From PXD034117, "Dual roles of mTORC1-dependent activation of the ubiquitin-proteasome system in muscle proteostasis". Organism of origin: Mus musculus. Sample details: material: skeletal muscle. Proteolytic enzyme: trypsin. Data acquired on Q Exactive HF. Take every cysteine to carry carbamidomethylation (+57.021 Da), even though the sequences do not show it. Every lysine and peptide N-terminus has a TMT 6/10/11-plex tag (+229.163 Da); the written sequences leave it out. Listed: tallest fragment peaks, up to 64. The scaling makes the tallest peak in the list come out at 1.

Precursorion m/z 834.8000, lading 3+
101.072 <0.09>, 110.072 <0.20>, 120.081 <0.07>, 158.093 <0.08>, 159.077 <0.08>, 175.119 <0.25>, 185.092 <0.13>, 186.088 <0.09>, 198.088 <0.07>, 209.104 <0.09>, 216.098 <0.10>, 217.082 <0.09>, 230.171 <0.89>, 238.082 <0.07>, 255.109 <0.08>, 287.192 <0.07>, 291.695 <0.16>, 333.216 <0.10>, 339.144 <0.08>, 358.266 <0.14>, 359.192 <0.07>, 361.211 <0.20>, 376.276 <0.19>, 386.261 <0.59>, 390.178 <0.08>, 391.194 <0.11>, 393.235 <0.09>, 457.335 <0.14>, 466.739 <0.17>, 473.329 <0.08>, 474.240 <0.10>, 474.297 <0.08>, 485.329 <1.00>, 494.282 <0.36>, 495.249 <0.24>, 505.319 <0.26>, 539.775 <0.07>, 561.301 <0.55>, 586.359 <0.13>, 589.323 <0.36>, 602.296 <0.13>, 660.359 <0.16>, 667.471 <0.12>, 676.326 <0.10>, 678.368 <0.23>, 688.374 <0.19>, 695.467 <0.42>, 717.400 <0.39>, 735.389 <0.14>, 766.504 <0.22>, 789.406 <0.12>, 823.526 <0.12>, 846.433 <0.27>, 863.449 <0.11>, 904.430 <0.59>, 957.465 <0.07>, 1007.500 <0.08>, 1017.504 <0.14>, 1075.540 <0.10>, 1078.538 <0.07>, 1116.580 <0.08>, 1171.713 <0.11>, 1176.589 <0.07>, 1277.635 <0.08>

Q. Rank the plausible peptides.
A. {"MLDAEDIVNTPKPDEK": "99%"}

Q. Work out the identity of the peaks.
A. tag ion 230.171, b6+ 904.430, y4+ 717.400, b3+ 589.323, y2+ 505.319, b1+ 361.211, y1+ 376.276, b4+ 660.359, y1-H2O+ 358.266, y6++ 586.359, b5+ 789.406, y6+ 1171.713, a1+ 333.216, b2+ 474.297, b8+ 1116.580

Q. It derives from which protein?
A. Alpha-actinin-3 (Actn3, O88990), residues 234 to 249.

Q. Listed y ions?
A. y1, y2, y4 and y6.

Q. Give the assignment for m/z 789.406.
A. m/z 789.406 is assigned as b5+, that is, the first 5 residues (MLDAE), charge 1+.

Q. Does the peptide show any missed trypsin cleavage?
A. The peptide contains none.